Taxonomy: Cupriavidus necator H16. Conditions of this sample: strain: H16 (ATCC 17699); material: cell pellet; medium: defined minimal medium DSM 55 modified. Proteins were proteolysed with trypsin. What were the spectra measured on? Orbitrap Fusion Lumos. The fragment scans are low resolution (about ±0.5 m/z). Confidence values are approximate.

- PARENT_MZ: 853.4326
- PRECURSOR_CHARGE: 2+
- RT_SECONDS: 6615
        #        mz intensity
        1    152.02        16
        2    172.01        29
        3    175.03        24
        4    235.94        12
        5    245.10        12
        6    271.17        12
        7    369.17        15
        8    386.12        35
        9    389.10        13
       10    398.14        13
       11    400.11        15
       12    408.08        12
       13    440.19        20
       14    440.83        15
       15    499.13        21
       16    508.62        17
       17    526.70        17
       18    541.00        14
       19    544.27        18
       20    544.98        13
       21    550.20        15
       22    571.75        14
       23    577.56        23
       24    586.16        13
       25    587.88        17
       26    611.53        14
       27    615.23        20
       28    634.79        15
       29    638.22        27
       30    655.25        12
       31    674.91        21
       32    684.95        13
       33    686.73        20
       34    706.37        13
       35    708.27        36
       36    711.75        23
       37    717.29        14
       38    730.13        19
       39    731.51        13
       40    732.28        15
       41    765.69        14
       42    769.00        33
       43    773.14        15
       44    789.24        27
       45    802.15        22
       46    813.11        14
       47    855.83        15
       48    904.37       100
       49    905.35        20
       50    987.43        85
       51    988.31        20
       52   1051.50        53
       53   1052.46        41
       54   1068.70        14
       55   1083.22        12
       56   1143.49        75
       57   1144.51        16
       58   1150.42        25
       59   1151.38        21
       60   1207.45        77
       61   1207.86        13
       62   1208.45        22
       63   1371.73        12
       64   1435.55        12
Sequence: GNVDLGVM[Oxidation]PVSAFVER 99%
Calculated mass: 1704.8505 Da
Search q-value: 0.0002
Species: Cupriavidus necator
Measured neutral mass: 1704.851 Da
Order not fixed by the main ion series: G1-N2, P9-V10, S11-A12, F13-E15
Fragment ions: 175.03 y1+, 550.20 y4+, 708.27 y6+, 904.37 y8+, 1051.50 y9+, 1150.42 y10+, 1207.45 y11+, 1435.55 y13+, 172.01 b2+, 271.17 b3+, 386.12 b4+, 499.13 b5+, 655.25 b7+, 802.15 b8+, 789.24 y7-H2O+, 369.17 b4-NH3+, 638.22 b7-NH3+, 905.35 y8+ isotope, 1052.46 y9+ isotope, 1151.38 y10+ isotope